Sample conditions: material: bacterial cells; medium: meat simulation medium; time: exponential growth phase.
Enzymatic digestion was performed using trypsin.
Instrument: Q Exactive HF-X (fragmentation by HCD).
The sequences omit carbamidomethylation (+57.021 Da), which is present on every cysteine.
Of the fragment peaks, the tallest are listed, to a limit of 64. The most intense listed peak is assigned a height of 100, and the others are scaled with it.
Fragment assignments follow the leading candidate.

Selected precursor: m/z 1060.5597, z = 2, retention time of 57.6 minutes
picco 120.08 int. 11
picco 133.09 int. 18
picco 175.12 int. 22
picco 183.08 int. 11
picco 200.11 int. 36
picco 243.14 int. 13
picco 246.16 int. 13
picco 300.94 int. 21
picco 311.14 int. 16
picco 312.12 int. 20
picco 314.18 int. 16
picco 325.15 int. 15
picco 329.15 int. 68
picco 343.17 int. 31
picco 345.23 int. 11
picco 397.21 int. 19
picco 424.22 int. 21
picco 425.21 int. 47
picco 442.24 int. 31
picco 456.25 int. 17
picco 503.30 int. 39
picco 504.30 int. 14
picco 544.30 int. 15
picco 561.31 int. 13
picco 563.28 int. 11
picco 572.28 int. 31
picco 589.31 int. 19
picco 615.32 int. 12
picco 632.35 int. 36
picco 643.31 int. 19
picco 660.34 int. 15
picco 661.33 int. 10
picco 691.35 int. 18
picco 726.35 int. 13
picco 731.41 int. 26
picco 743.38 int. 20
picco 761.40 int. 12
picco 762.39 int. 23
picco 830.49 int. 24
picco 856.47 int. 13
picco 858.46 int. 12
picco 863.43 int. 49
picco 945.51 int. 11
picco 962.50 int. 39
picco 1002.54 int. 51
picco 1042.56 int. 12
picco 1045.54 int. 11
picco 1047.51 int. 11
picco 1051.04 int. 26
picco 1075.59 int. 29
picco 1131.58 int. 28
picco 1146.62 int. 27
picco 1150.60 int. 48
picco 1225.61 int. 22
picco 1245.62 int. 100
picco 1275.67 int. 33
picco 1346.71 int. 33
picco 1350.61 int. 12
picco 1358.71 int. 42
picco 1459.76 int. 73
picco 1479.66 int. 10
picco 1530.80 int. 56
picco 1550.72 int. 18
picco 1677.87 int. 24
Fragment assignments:
- y1 +R, 175.12
- y5, 563.28
- y6 +Q, 691.35
- y7 +A, 762.39
- y8 +T, 863.43
- y9 +V, 962.50
- y10 +L, 1075.59
- y11 +A, 1146.62
- y12 +E, 1275.67
- y13 +A, 1346.71
- b13, 1358.71
- internal ELA, 314.18
Shortlist:
* VTTETELAEALVTAQADTTR	near certain, 99%
Modified residues: none
Elemental formula: C88H150N24O36
Calculated mass: 2119.0645 Da
Precursor mass error: +19.0 ppm
Cleavages seen: 10 of 19
Order not shown by the fragments: V1-L7, A16-T19
Likely interfering peptide: QAELFATINEGDVVEGTVAR/2 at m/z 1060.05, with b2 200.11, y2 246.16, b3 329.15, y3 345.23, b4 442.24, y5 503.30, b5 589.31, y6 632.35, b6 660.34, y7 731.41, y8 830.49, y9 945.51, y10 1002.54, y11 1131.58, y12 1245.62, y14 1459.76, y15 1530.80, y16 1677.87